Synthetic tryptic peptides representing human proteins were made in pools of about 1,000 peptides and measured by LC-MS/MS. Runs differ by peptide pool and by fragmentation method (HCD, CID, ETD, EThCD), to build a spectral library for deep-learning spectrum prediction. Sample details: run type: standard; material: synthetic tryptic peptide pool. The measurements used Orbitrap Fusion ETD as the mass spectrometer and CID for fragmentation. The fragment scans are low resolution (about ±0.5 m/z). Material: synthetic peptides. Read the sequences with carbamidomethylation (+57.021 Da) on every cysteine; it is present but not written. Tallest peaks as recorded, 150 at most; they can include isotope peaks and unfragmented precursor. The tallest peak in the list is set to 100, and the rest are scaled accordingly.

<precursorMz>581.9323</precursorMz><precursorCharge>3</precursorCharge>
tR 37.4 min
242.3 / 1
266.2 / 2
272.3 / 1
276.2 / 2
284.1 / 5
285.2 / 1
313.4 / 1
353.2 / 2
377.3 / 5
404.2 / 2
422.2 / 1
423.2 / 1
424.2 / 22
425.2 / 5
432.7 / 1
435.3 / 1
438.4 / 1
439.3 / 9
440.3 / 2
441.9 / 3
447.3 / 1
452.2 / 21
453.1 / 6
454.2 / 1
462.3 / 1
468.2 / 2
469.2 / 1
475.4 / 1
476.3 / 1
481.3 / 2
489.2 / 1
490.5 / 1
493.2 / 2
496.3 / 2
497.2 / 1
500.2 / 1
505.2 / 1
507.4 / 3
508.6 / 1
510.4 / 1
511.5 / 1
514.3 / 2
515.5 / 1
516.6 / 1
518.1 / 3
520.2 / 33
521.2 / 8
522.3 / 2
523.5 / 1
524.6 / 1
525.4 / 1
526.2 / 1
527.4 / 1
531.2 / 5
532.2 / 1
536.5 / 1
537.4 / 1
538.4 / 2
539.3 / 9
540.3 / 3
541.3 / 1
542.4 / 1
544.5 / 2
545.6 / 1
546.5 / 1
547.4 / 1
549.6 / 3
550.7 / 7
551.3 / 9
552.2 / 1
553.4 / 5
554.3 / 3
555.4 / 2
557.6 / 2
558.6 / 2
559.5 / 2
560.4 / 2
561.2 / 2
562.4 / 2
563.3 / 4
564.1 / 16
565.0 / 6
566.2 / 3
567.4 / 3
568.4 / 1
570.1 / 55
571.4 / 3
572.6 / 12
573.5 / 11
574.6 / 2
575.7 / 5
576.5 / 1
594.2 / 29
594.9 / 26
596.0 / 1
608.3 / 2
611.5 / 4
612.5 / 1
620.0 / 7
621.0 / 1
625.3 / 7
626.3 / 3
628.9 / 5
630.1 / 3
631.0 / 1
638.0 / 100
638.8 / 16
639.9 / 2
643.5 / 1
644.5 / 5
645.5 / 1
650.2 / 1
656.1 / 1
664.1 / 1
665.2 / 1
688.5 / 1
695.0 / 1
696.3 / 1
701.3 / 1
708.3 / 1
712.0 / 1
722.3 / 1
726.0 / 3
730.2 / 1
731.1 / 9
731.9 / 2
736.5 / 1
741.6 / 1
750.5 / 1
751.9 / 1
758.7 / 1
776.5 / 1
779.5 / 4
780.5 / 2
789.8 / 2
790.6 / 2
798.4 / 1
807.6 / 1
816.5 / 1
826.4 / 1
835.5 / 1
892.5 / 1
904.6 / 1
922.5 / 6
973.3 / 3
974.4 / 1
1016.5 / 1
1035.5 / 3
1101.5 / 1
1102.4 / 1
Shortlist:
#1 EGPWSSSMEKWYTR | 99%
Mods: none
Elemental formula: C78H110N20O24S
Precursor mass error: +1.6 ppm
Intensity explained: 37%
Bond coverage: 8 of 13
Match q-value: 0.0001
Order not fixed by the main ion series: E1-G2, M8-K10, T13-R14
Annotated peaks:
mz,ion
276.2,y2
284.1,b3
439.3,y3
440.3,y3 isotope
452.2,b4-H2O
453.1,b4-H2O isotope
507.4,y7++
520.2,y12+++
539.3,b5-H2O or y13+++
560.4,b10++
594.2,y9++
608.3,y4-NH3
625.3,y4
638.0,y10++
731.1,y11++
779.5,y12++